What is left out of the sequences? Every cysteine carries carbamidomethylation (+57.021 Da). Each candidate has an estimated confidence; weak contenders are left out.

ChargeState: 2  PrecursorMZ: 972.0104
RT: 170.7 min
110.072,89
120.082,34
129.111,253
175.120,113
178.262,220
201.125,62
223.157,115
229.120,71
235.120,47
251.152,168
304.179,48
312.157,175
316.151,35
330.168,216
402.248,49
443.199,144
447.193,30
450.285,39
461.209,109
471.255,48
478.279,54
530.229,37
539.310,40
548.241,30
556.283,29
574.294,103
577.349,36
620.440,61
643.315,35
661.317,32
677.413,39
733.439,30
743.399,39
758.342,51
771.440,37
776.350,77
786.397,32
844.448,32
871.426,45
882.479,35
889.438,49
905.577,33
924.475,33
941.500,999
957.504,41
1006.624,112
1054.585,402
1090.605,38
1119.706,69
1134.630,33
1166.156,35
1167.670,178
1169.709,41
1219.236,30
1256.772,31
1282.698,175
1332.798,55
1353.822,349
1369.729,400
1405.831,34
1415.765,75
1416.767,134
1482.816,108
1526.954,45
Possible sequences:
#1 DLTMLSDILPTGFHGAVR - high
PTMs: none
Molecular formula: C86H139N23O26S
Precursor mass error: +4.1 ppm
Cleavages seen: 13 of 17
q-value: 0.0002
Protein's organism: Rhizobium etli
Measured neutral mass: 1942.006 Da
Order taken from the database: D1-L2, G12-F13, G15-V17
Assignments: 110.07 Imm-H, 120.08 Imm-F, 175.12 y1, 201.13 a2, 229.12 b2, 312.16 b3-H2O, 316.15 int(LSD), 330.17 b3, 402.25 y4, 443.20 b4-H2O, 447.19 int(MLSD), 461.21 b4, 471.26 y9 2+, 539.31 y5, 556.28 b5-H2O, 574.29 b5, 643.32 b6-H2O, 743.40 y7, 758.34 b7-H2O, 776.35 b7, 844.45 y8, 871.43 b8-H2O, 889.44 b8, 924.48 y9-NH3, 941.50 y9, 1054.59 y10, 1167.67 y11, 1282.70 y12, 1369.73 y13, 1482.82 y14

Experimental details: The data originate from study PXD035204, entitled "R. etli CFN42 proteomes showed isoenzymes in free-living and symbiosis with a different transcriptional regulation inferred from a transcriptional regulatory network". Sample from Rhizobium etli CFN 42. The sample: strain: CFN42; material: bacteroids from root nodules; setting: symbiosis with Phaseolus vulgaris; time: 18 days post-inoculation. Protein cleavage by trypsin. Run on LTQ, fragmented with HCD.